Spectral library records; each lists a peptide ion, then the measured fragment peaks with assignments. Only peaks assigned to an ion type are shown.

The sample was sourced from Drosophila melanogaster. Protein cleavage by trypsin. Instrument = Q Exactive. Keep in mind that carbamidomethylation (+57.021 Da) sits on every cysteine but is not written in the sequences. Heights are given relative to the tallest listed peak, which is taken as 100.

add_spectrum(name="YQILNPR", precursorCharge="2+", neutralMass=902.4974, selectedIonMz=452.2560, m_z=[70.066, 86.097, 87.056, 112.087, 136.076, 175.120, 228.135, 255.145, 264.134, 272.171, 275.102, 292.129, 369.187, 386.214, 405.213, 499.298, 612.382, 723.415, 740.444], intensity=[1, 11, 1, 1, 100, 3, 1, 9, 3, 12, 12, 28, 4, 8, 3, 32, 60, 12, 7], ion=["imm. P", "imm. L/I", "imm. N", "imm. R-NH3", "imm. Y", "y1", "internal LN", "y2-NH3", "a2", "y2", "b2-NH3", "b2", "y3-NH3", "y3", "b3", "y4", "y5", "y6-NH3", "y6"])
Probability correct: 99%

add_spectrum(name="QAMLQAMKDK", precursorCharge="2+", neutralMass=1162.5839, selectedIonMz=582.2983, m_z=[84.045, 84.081, 86.097, 101.071, 101.108, 104.053, 129.102, 130.086, 147.113, 172.109, 182.092, 200.103, 262.139, 314.117, 443.216, 573.294, 592.316, 720.374, 833.458, 964.490, 1000.467], intensity=[11, 60, 42, 5, 3, 15, 100, 14, 26, 3, 4, 10, 4, 3, 3, 28, 4, 10, 4, 11, 10], ion=["imm. Q-NH3", "imm. K-NH3", "imm. L/I", "a1", "imm. K", "imm. M", "y1-H2O", "y1-NH3", "y1", "a2", "b2-H2O", "b2", "y2", "b3-NH3", "b8-NH3++", "prec-H2O++", "y5", "y6", "y7", "y8", "b9-NH3"])
Probability correct: 99%

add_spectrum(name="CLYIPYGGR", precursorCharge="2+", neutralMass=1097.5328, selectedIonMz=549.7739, m_z=[86.097, 133.043, 136.076, 175.119, 233.128, 246.127, 249.159, 256.110, 261.123, 274.121, 275.143, 277.154, 289.162, 318.145, 409.190, 419.174, 437.185, 452.224, 662.361, 825.424, 938.504], intensity=[17, 12, 18, 7, 3, 100, 6, 2, 2, 65, 3, 3, 2, 1, 6, 3, 51, 4, 31, 66, 4], ion=["imm. L/I", "a1", "imm. Y", "y1", "internal PY-CO", "a2", "internal LY-CO", "b2-H2O", "internal PY", "b2", "y5++", "internal LY", "y3", "internal PYG", "a3", "b3-H2O", "b3", "y4", "y6", "y7", "y8"])
Probability correct: 99%

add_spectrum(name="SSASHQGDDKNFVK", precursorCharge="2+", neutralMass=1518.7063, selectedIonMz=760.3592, m_z=[110.072, 147.113, 393.245, 470.204, 594.296, 598.251, 637.817, 750.415, 751.355, 751.852, 922.452, 1033.480], intensity=[100, 37, 29, 52, 45, 29, 33, 32, 39, 42, 91, 49], ion=["imm. H", "y1", "y3", "b5", "y10++", "b6", "y11++", "y6", "prec-H2O++", "prec-NH3++", "y8", "y9-NH3"])
Probability correct: 99%

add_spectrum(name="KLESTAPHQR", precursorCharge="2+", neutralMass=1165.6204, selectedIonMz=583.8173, m_z=[84.081, 86.097, 101.107, 175.119, 371.231, 440.240, 520.260, 537.290, 575.305, 608.325, 709.376, 796.400, 925.448, 1038.536], intensity=[100, 21, 11, 21, 9, 8, 7, 44, 32, 21, 24, 48, 91, 46], ion=["imm. K-NH3", "imm. L/I", "a1", "y1", "b3", "y3", "y4-NH3", "y4", "prec-NH3++", "y5", "y6", "y7", "y8", "y9"])
Probability correct: 99%